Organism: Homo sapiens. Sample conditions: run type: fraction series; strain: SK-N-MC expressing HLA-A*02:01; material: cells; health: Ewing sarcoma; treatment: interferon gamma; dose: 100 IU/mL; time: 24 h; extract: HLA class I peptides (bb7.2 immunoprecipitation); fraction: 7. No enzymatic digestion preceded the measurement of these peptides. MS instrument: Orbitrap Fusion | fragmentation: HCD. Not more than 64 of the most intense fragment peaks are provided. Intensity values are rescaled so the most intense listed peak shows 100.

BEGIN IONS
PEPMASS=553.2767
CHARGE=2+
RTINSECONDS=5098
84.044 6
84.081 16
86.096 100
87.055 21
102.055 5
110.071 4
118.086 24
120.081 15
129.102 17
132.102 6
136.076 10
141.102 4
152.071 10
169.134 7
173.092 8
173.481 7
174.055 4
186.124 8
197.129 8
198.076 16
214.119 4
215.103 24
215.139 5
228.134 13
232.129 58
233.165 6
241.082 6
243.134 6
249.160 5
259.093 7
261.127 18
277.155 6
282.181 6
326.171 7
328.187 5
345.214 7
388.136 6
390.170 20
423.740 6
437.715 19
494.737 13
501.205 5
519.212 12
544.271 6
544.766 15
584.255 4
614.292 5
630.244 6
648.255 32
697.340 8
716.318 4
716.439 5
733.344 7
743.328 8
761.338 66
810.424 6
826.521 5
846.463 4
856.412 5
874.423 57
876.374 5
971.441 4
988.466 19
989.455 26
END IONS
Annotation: y1 at 118.086 | y2 at 232.129 | y3 at 345.214 | b2 at 261.127 | b3 at 390.170 | b4 at 519.212 | b5 at 648.255 | b6 at 761.338 | b7 at 874.423 | b8 at 988.466 | y2-H2O at 214.119 | y2-NH3 at 215.103 | y3-NH3 at 328.187 | b2-CH4SO at 197.129 | b3-CH4SO at 326.171 | b4-H2O at 501.205 | b5-CH4SO at 584.255 | b5-H2O at 630.244 | b6-CH4SO at 697.340 | b6-H2O at 743.328 | b7-CH4SO at 810.424 | b7-H2O at 856.412 | b8-NH3 at 971.441 | a6 at 733.344 | prec-H2O++ at 544.271 | prec-NH3++ at 544.766 | int LE-CO at 215.139 | int LN at 228.134 | int EE-H2O at 241.082 | int LE at 243.134 | int EE at 259.093 | int EEE at 388.136 | imm. E-H2O at 84.044 | imm. L/I at 86.096 | imm. N at 87.055 | imm. E at 102.055
Ranking: {"M(ox)LEEELLNV": "99%"}
Mods: oxidation on M1 | Molecular formula: C47H80N10O18S | Share of listed intensity explained: 71% | Backbone bonds with an ion: 7 of 8 | Taxon: Homo sapiens